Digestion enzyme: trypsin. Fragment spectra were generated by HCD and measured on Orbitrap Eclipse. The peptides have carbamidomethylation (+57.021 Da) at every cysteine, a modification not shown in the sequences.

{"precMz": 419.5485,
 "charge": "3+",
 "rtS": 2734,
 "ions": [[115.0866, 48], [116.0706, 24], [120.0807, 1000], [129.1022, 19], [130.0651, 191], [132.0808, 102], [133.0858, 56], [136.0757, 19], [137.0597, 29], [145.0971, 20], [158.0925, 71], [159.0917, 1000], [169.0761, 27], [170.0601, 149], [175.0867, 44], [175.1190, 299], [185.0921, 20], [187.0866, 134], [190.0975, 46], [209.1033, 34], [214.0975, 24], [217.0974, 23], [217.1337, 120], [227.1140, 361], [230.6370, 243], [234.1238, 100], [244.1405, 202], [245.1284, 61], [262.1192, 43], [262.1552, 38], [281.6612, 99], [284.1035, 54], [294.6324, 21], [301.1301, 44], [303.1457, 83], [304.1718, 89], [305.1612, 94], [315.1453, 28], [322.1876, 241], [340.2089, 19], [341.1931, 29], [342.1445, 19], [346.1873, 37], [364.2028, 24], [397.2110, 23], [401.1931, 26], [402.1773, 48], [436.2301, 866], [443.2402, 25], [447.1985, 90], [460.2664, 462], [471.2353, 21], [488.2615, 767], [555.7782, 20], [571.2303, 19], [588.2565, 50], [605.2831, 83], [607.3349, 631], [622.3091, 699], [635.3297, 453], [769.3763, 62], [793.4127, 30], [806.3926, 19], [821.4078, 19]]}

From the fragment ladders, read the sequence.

The neutral mass is 1255.624 Da for the 3+ precursor at m/z 419.5485.

From a start of water plus a proton (19.018), the y ions read from the C-terminal end:
y1 175.1190: +156.1012 = R
y2 322.1876: +147.0686 = F
y3 436.2301: +114.0425 = N
y4 622.3091: +186.0790 = W
y5 769.3763: +147.0672 = F
Step from the final y ion to the whole peptide (MH+): 487.25 = an unresolved gap

Beginning at a proton (1.007), read the b ions from the N-terminus:
b2 244.1405: +243.1332 = tentatively D + K, or R + S, order unknown
b3 341.1931: +97.0526 = P
b4 488.2615: +147.0684 = F
b5 635.3297: +147.0682 = F
b6 821.4078: +186.0781 = W
Remaining mass between the last b ion and MH+ - H2O: 417.21 = an unresolved gap

Partial sequence: (243.1332 Da)PFFWNFR.

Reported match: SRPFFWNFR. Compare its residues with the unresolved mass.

SR accounts for the 243.1332 gap (calc. 243.133).
Its calculated mass is 1255.625 Da, and the precursor gives 1255.624.

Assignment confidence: almost certain, 99%
Annotation: immonium F = 120.0807, immonium W = 159.0917, y3 = 436.2301, b4 = 488.2615, y4 = 622.3091, a5 = 607.3349, a4 = 460.2664, b5 = 635.3297, b2-17 = 227.1140, y1 = 175.1190, y2 = 322.1876, b2 = 244.1405, internal-PF-28 = 217.1337, internal-NF-28 = 234.1238, y2-17 = 305.1612, y4-17(2+) = 303.1457, y4-17 = 605.2831, y1-17 = 158.0925, y5 = 769.3763, internal-PF = 245.1284, internal-WN = 301.1301, internal-NF = 262.1192, a6 = 793.4127, b3 = 341.1931, b4-17 = 471.2353, b6 = 821.4078